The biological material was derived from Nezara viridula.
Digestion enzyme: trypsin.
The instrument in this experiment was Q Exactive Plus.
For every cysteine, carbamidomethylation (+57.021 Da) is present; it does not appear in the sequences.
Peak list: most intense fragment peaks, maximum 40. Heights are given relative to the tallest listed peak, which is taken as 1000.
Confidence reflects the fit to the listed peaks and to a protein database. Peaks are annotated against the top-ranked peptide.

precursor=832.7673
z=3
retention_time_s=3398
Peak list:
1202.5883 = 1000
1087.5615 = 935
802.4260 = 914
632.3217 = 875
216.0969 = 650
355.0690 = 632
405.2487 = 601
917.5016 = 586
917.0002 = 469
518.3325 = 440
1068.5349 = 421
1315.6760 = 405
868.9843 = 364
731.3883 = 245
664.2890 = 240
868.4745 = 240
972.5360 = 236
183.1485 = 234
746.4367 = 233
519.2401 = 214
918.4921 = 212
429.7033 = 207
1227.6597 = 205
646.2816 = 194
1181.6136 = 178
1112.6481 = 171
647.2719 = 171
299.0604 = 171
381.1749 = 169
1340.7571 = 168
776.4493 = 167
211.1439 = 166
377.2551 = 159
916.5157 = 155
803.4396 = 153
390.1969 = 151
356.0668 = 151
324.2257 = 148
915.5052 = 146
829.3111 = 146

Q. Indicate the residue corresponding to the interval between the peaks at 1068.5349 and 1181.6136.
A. They sit 113.0787 apart, and that matches leucine or isoleucine (L/I) (residue mass 113.0841).

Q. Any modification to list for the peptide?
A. Yes. Mods: deamidation on N14.

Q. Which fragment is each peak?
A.
183.1485: int(PI-CO)
211.1439: int(PI)
216.0969: b2
324.2257: int(PIL)
390.1969: y3
405.2487: int(PPPI)
518.3325: int(PPPIL)
519.2401: y4
632.3217: y5
646.2816: b6-H2O
647.2719: b6-NH3
664.2890: b6
731.3883: y6
802.4260: y7
868.4745: y16 2+
915.5052: y8
916.5157: y8 M+1
917.0002: y17 2+
917.5016: y17 2+ M+1
972.5360: y9
1068.5349: b10
1087.5615: y10
1181.6136: b11
1202.5883: y11
1315.6760: y12

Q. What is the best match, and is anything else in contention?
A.
* TNFEATPPPILIDN(+0.98)GLAVLENEK | 0.99

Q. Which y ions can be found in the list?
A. y3, y4, y5, y6, y7, y8, y9, y10, y11, y12, y16 and y17.

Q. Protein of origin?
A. Chloride intracellular channel (NEZAVI_LOCUS15233, A0A9P0HUD2), residues 30 to 52.